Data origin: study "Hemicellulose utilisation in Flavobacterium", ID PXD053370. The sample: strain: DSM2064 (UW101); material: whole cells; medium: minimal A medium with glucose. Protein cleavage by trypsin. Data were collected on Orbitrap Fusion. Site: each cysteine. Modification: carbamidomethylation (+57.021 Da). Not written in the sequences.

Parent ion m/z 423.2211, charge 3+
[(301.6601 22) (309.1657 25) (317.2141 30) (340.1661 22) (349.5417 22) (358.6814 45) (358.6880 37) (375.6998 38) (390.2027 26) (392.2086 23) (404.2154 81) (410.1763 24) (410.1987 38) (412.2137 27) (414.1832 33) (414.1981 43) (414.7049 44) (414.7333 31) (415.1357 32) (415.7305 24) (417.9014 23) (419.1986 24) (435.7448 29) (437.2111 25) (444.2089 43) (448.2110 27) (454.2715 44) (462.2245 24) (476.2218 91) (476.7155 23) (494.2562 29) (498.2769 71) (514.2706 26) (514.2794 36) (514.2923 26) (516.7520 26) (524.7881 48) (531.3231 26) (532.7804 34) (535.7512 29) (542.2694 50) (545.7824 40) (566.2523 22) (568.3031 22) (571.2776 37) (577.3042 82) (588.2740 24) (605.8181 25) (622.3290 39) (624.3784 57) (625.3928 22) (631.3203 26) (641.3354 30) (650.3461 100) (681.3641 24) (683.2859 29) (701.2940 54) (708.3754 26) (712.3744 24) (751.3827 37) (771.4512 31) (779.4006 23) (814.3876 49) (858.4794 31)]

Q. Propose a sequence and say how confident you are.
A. GGSAHSFGIHVAK (very high)

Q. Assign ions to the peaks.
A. 476.2218 (b10++), 577.3042 (y11++), 404.2154 (y12+++), 498.2769 (y9++), 624.3784 (y6), 701.2940 (b8), 814.3876 (b9), 524.7881 (y10-H2O++), 454.2715 (y4), 858.4794 (y8), 771.4512 (y7), 317.2141 (y3), 683.2859 (b8-H2O), 516.7520 (b11-H2O++), 605.8181 (y12++), 410.1763 (b5), 568.3031 (y11-H2O++)